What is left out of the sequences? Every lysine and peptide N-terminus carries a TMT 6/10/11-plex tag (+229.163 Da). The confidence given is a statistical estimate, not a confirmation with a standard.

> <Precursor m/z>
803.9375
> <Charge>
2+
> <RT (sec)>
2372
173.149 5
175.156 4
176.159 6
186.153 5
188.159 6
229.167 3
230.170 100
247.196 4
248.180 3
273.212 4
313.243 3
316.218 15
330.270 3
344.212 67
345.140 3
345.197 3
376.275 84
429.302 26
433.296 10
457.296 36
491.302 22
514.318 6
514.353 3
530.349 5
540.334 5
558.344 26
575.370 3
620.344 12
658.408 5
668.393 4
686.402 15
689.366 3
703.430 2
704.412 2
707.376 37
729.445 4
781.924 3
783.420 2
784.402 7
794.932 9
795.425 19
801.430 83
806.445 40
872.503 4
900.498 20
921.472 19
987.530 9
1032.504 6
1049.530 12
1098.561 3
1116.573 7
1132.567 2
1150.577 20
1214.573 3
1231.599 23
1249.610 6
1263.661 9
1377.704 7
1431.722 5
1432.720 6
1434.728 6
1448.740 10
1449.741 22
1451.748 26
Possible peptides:
1) NLTQDVSEDK: secure, 99%
Mods: only the fixed ones; Formula: C62[13C]8H117N15[15N]2O25; Precursor mass error: -0.7 ppm; Matched intensity: 82%; Backbone bonds with an ion: 9 of 9; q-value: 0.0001; Observed mass: 1605.860 Da; Stretches of unproven order: none
Assignments:
376.275 → y1+
491.302 → y2+
620.344 → y3+
707.376 → y4+
806.445 → y5+
921.472 → y6+
1049.530 → y7+
1150.577 → y8+
1263.661 → y9+
344.212 → b1+
457.296 → b2+
558.344 → b3+
686.402 → b4+
801.430 → b5+
900.498 → b6+
987.530 → b7+
1116.573 → b8+
1231.599 → b9+
689.366 → y4-H2O+
1032.504 → y7-NH3+
1132.567 → y8-H2O+
540.334 → b3-H2O+
668.393 → b4-H2O+
783.420 → b5-H2O+
784.402 → b5-NH3+
1098.561 → b8-H2O+
1214.573 → b9-NH3+
316.218 → a1+
429.302 → a2+
530.349 → a3+
658.408 → a4+
872.503 → a6+
794.932 → precursor-H2O++
795.425 → precursor-NH3++
345.140 → int. TQD
230.170 → intact tag

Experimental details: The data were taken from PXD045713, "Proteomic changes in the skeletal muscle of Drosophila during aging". The specimen is from Drosophila melanogaster. The protease used was trypsin. Spectra were recorded on Orbitrap Fusion using HCD fragmentation.